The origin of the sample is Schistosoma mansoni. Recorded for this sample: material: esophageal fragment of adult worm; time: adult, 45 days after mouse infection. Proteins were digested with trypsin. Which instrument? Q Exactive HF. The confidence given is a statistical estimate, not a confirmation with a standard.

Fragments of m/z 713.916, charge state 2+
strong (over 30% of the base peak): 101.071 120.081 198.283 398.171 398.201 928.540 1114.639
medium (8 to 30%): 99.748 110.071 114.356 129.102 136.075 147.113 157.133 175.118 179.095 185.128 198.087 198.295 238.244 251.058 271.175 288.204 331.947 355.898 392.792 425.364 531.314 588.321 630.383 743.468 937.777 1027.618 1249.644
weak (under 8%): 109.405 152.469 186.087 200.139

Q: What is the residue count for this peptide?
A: 14 residues.

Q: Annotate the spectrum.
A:
928.540  y(9)
1114.639  y(11)
101.071  imm Q
531.314  y(5)
743.468  y(7)
157.133  a(2)
630.383  y(6)
129.102  y(1)-H2O
1027.618  y(10)
185.128  b(2)
147.113  y(1)

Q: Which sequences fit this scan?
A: ALQSVGQIVGDVLK
Match confidence: almost certain, 99%

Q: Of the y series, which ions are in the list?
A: y1, y5, y6, y7, y9, y10 and y11.